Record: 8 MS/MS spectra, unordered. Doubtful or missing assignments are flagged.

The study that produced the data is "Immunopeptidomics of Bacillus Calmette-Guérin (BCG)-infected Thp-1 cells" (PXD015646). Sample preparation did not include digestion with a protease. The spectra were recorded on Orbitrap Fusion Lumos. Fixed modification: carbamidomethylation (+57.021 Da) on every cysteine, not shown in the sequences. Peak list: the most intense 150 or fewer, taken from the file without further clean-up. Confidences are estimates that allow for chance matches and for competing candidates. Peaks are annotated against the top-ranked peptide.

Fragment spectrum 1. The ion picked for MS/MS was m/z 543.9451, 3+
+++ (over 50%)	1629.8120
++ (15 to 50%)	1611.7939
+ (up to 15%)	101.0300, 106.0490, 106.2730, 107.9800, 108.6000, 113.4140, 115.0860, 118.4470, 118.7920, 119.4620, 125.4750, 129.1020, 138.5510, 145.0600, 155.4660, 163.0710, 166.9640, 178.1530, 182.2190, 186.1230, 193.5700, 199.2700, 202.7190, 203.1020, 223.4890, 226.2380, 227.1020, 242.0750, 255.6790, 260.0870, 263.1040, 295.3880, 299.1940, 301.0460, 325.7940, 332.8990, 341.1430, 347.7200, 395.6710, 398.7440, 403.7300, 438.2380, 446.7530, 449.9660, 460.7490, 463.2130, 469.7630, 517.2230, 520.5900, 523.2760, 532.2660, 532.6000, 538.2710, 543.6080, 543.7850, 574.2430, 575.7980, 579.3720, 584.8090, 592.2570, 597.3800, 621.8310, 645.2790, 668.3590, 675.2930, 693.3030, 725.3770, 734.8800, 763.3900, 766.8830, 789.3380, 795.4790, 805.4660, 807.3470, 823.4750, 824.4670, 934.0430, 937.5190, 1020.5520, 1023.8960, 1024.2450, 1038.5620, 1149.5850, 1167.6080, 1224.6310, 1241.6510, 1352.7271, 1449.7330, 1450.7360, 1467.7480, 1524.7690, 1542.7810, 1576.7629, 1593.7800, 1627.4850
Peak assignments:
y1 +S: 106.0490
y2 +G: 163.0710
y5 +GKD: 463.2130
y6 +E: 592.2570
y7 +T: 693.3030
y8 +N: 807.3470
y10(2+) +PE: 517.2230
y14(2+): 766.8830
b4(2+): 255.6790
b5 +S: 597.3800
b5(2+): 299.1940
b6(2+) +P: 347.7200
b7 +E: 823.4750
b8 +N: 937.5190
b9 +T: 1038.5620
b10 +E: 1167.6080
b11 +G: 1224.6310
b12 +K: 1352.7271
b13 +D: 1467.7480
b14 +G: 1524.7690
y2-H2O: 145.0600
y3-H2O: 260.0870
y6-H2O: 574.2430
y7-H2O: 675.2930
y8-H2O: 789.3380
b5-H2O: 579.3720
b7-H2O: 805.4660
b7-NH3(2+): 403.7300
b8-NH3(2+): 460.7490
b9-H2O: 1020.5520
b10-H2O: 1149.5850
b10-NH3(2+): 575.7980
b12-NH3(2+): 668.3590
b13-H2O: 1449.7330
b13-H2O(2+): 725.3770
a7: 795.4790
precursor-NH3(3+): 538.2710
precursor: 1629.8120
int PEN: 341.1430
b13-H2O isotope: 1450.7360
ID: PKRKSPENTEGKDGS
Confidence: confident, 98%
Precursor error: +1.0 ppm
Matched intensity: 74%
Backbone bonds with an ion: 12 of 14
Neutral mass: 1628.813 Da

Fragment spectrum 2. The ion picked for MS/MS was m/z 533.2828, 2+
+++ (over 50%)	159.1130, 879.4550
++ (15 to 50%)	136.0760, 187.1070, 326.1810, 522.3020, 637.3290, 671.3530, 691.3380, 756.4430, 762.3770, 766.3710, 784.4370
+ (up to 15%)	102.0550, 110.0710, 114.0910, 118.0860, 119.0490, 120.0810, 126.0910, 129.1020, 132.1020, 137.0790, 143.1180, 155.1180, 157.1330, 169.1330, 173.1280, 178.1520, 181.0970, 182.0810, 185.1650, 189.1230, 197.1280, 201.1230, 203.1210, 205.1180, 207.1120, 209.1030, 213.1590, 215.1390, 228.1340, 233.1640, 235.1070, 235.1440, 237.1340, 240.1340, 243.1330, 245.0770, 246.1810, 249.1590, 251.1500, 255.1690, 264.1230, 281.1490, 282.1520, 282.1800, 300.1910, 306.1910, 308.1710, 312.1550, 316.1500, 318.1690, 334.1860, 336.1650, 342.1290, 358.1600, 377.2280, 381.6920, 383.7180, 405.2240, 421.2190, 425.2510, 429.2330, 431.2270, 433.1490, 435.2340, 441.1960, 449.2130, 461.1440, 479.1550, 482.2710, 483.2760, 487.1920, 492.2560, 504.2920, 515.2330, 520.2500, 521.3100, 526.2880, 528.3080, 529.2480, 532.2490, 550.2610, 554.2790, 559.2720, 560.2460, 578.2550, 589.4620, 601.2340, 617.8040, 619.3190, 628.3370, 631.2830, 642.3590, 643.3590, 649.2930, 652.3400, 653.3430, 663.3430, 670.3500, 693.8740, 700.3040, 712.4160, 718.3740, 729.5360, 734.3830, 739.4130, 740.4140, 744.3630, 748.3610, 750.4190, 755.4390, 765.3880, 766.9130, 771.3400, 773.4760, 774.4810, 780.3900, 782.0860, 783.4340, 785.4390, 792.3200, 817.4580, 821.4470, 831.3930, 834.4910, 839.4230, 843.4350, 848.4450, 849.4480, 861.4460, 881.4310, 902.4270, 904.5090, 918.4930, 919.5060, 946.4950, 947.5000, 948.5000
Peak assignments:
y1 +V: 118.0860
y2 +A: 189.1230
y3 +H: 326.1810
y4 +V: 425.2510
y5 +P: 522.3020
y6 +D: 637.3290
y7 +E: 766.3710
y8 +L: 879.4550
b2 +SV: 187.1070
b3 +L: 300.1910
b4 +E: 429.2330
y3-H2O: 308.1710
y6-H2O: 619.3190
y7-H2O: 748.3610
y8-H2O: 861.4460
y8-H2O(2+): 431.2270
b3-H2O: 282.1800
a2: 159.1130
int PV-CO: 169.1330
int VL-CO: 185.1650
int PV: 197.1280
int HA: 209.1030
int VL: 213.1590
int LE-CO: 215.1390
int VH: 237.1340
int LE: 243.1330
int ED: 245.0770
int DPV: 312.1550
int PVH: 334.1860
int EDP: 342.1290
int LED: 358.1600
int PVHA: 405.2240
int EDPV: 441.1960
int DPVH: 449.2130
E immonium: 102.0550
H immonium: 110.0710
ID: SVLEDPVHAV
Confidence: confident, 99%
Precursor error: +0.8 ppm
Matched intensity: 54%
Backbone bonds with an ion: 8 of 9
Neutral mass: 1064.551 Da

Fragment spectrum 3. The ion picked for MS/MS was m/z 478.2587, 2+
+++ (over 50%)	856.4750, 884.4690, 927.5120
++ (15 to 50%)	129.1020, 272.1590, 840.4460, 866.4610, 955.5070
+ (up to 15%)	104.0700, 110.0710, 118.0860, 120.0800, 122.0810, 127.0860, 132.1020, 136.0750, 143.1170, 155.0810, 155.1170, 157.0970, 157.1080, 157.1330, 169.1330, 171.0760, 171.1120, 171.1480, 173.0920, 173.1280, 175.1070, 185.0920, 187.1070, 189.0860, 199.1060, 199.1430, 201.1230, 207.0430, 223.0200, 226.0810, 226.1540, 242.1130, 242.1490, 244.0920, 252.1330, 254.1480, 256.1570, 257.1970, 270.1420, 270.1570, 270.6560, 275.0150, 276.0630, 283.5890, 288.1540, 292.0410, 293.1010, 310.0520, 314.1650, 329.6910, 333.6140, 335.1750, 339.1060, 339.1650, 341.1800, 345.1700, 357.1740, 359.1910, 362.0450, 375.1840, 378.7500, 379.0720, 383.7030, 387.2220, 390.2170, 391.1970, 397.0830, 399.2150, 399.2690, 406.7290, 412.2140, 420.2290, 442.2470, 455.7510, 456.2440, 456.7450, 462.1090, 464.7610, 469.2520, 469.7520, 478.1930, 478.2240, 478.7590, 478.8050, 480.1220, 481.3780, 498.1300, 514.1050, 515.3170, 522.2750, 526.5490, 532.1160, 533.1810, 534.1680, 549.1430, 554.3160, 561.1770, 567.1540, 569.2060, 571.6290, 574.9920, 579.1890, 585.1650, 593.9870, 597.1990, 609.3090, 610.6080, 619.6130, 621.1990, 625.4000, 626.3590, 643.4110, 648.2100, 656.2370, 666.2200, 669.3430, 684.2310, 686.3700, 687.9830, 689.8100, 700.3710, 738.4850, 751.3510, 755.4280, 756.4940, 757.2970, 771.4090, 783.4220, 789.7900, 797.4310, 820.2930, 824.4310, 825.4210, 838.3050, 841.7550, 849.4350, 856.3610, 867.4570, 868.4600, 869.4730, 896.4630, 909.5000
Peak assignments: nothing assigned
ID: not identified
Neutral mass: 954.503 Da

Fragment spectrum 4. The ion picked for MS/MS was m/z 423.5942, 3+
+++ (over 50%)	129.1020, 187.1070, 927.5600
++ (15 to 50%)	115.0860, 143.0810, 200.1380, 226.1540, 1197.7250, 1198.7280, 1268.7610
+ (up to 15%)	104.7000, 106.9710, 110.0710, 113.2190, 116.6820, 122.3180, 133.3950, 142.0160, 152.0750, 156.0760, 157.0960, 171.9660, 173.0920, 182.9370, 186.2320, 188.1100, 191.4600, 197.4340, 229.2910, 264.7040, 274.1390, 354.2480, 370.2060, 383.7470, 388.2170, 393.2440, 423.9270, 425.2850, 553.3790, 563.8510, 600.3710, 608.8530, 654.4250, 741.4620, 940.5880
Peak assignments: nothing assigned
ID: no peptide assigned
Neutral mass: 1267.761 Da

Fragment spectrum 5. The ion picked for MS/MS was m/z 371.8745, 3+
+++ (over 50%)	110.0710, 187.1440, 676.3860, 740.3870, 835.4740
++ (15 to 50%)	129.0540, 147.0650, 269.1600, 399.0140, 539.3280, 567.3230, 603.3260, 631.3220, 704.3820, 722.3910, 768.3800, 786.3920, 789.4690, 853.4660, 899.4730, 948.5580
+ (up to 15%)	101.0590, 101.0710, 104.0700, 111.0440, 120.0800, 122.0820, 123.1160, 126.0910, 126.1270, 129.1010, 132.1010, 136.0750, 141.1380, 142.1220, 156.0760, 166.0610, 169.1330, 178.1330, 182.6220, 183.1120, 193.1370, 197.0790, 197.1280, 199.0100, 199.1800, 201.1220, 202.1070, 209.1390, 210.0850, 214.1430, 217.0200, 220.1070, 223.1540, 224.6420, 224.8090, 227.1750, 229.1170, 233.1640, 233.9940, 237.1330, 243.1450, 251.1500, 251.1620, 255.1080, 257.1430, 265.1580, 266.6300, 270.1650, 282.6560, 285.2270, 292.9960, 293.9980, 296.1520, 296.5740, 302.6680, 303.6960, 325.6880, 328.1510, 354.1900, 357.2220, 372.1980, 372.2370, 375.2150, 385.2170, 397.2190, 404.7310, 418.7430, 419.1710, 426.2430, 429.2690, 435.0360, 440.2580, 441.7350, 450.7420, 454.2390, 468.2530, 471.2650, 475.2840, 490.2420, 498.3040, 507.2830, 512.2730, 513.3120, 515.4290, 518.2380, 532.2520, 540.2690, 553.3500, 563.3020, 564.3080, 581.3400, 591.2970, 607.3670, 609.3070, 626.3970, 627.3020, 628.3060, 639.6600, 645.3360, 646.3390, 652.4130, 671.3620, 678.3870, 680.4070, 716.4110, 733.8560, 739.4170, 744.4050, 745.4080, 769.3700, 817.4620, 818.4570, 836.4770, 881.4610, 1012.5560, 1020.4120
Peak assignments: nothing assigned
ID: no peptide assigned
Neutral mass: 1112.602 Da

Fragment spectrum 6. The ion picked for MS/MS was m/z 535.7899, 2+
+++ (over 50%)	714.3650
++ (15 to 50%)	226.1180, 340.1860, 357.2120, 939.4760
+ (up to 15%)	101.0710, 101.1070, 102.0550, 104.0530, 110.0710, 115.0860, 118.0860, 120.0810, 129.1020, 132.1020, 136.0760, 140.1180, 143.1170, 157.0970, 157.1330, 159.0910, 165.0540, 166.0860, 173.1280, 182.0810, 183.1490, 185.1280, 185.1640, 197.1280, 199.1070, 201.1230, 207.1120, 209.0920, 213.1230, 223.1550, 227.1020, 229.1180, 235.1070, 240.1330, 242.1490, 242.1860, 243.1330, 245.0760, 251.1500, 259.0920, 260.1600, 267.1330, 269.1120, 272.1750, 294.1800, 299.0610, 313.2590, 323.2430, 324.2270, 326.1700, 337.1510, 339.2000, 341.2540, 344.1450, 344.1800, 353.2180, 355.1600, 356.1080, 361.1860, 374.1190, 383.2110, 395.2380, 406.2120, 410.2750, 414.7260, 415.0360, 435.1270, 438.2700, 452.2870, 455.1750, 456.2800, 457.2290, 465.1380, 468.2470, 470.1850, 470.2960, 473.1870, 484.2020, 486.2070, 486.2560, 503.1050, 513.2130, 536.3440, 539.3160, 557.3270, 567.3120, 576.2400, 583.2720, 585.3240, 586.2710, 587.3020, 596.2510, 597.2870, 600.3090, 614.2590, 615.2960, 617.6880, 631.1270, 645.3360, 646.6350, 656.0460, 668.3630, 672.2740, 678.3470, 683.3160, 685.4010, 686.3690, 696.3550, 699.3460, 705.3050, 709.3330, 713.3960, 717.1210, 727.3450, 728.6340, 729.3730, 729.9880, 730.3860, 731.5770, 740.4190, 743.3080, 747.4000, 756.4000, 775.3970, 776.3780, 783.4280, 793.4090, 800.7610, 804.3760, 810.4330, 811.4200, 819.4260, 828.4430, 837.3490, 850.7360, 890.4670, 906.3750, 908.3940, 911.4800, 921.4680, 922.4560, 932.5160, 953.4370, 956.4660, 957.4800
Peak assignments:
y1 +L: 132.1020
y2 +Q: 260.1600
y3 +P: 357.2120
y4 +E: 486.2560
y5 +E: 615.2960
b2 +KL: 242.1860
b3 +V: 341.2540
b4 +D: 456.2800
b5 +E: 585.3240
b6 +E: 714.3650
b7 +P: 811.4200
b7(2+): 406.2120
b8 +Q: 939.4760
y2-H2O: 242.1490
y2-NH3: 243.1330
y3-H2O: 339.2000
y3-NH3: 340.1860
y4-H2O: 468.2470
y5-H2O: 597.2870
b3-H2O: 323.2430
b3-NH3: 324.2270
b4-H2O: 438.2700
b5-H2O: 567.3120
b6-H2O: 696.3550
b7-H2O: 793.4090
b8-H2O: 921.4680
b8-NH3: 922.4560
a1: 101.1070
a3: 313.2590
a5: 557.3270
a6: 686.3690
a7: 783.4280
a8: 911.4800
int EP-CO: 199.1070
int EP-H2O: 209.0920
int PQ: 226.1180
int EP: 227.1020
int DE: 245.0760
int EE: 259.0920
int EPQ-H2O: 337.1510
int VDE: 344.1450
int EPQ: 355.1600
int DEE-H2O: 356.1080
int DEE: 374.1190
int LVDE: 457.2290
int VDEE: 473.1870
int EEPQ: 484.2020
Q immonium: 101.0710
E immonium: 102.0550
ID: KLVDEEPQL
Confidence: probable, 95%
Precursor error: -0.3 ppm
Matched intensity: 68%
Backbone bonds with an ion: 7 of 8
Neutral mass: 1069.565 Da

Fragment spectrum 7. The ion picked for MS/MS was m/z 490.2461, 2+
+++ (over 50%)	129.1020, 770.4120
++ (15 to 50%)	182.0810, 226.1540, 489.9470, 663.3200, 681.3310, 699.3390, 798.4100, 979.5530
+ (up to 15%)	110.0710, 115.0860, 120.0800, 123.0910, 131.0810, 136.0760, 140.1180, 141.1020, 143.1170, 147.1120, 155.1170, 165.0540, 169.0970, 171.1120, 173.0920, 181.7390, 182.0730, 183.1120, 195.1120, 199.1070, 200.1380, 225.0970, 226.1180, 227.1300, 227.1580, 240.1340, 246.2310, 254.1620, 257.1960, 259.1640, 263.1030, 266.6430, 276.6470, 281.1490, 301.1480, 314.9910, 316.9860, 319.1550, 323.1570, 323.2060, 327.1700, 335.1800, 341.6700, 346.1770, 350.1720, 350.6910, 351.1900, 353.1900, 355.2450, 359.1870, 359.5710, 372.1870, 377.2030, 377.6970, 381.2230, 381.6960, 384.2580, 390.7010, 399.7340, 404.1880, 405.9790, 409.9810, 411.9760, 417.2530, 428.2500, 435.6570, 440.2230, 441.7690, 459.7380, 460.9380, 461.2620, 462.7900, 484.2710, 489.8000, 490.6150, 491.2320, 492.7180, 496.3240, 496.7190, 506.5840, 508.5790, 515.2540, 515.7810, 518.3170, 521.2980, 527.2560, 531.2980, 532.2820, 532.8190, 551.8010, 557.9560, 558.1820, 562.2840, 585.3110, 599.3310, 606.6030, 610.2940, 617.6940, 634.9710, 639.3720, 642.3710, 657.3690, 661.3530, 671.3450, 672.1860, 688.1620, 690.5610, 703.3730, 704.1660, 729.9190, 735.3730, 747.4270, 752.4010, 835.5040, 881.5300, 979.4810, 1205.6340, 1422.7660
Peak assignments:
y1 +Y: 182.0810
y2 +V: 281.1490
b2 +HS: 225.0970
b3 +K: 353.1900
b4 +S: 440.2230
b5 +S: 527.2560
b7 +TA: 699.3390
b7(2+): 350.1720
b8 +V: 798.4100
b3-H2O: 335.1800
b6-H2O: 610.2940
b7-H2O: 681.3310
b8-H2O(2+): 390.7010
a7: 671.3450
a8: 770.4120
precursor: 979.4810
H immonium: 110.0710
Y immonium: 136.0760
ID: HSKSSTAVY
Confidence: probable, 85%
Precursor error: +0.6 ppm
Matched intensity: 32%
Backbone bonds with an ion: 6 of 8
Neutral mass: 978.478 Da

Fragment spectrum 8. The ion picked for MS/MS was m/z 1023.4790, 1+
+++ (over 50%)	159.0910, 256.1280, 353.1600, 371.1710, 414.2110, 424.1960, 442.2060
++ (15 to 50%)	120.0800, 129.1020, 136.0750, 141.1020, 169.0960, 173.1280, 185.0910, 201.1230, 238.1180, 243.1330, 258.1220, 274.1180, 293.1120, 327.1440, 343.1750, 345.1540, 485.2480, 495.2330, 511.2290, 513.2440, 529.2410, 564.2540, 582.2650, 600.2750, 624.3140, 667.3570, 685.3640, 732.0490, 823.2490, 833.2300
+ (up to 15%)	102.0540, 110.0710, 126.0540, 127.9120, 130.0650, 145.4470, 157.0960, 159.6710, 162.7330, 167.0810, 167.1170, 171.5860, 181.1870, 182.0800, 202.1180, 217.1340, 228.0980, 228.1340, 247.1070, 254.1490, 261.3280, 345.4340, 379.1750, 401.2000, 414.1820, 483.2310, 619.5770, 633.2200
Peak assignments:
y1 +Y: 182.0800
b2 +AP: 169.0960
b3 +S: 256.1280
b4 +W: 442.2060
b5 +A: 513.2440
b6 +S: 600.2750
y2-H2O: 293.1120
b4-H2O: 424.1960
b5-H2O: 495.2330
b6-H2O: 582.2650
a2: 141.1020
a3: 228.1340
a4: 414.2110
a5: 485.2480
int SWA-H2O: 327.1440
int SWA: 345.1540
int PSW-H2O: 353.1600
int PSW: 371.1710
int ASLE: 401.2000
int PSWAS: 529.2410
E immonium: 102.0540
Y immonium: 136.0750
W immonium: 159.0910
ID: APSWASLEY
Confidence: probable, 95%
Precursor error: +0.8 ppm
Matched intensity: 59%
Backbone bonds with an ion: 6 of 8
Neutral mass: 1022.472 Da